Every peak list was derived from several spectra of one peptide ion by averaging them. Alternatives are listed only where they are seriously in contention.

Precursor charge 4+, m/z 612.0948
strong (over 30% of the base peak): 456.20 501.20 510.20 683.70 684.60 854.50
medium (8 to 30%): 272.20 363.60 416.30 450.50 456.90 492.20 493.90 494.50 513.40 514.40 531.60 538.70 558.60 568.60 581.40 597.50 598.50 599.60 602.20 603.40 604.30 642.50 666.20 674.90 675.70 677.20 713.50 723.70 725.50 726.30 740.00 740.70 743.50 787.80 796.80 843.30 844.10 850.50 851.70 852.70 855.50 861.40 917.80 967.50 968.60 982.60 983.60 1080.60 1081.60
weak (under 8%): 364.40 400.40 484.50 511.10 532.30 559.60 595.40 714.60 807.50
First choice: RINEVLELLHLDKEQNTKPR
Match probability: 99%
Modified residues: none
Chemical formula: C106H181N33O33
Monoisotopic mass: 2444.3500 Da
Bonds covered: 11 of 19
Stretches of unproven order: R1-E4, L6-E7, H10-L11, K13-E14, Q15-N16, P19-R20
What each peak is: 683.70: y11++ | 854.50: b7+ | 456.20: y11+++ | 501.20: y4+ | 723.70: b12++ | 967.50: b8+ or y16++ | 513.40: b4+ | 1080.60: b9+ | 740.00: y12++ | 855.50: b7+ isotope | 796.80: y13++ | 666.20: b11++ | 272.20: y2+ | 1081.60: b9+ isotope | 982.60: y8-H2O+ | 493.90: y12+++ | 514.40: b4+ isotope | 917.80: y15++ | 743.50: y6+ | 983.60: y8-H2O+ isotope | 484.50: b8++ | 400.40: y3+ | 595.40: b5-NH3+

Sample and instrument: The sample was obtained from Rattus norvegicus. The technique used to fragment the peptides was CID. Fragments were measured at unit resolution, so match them within 0.5 m/z.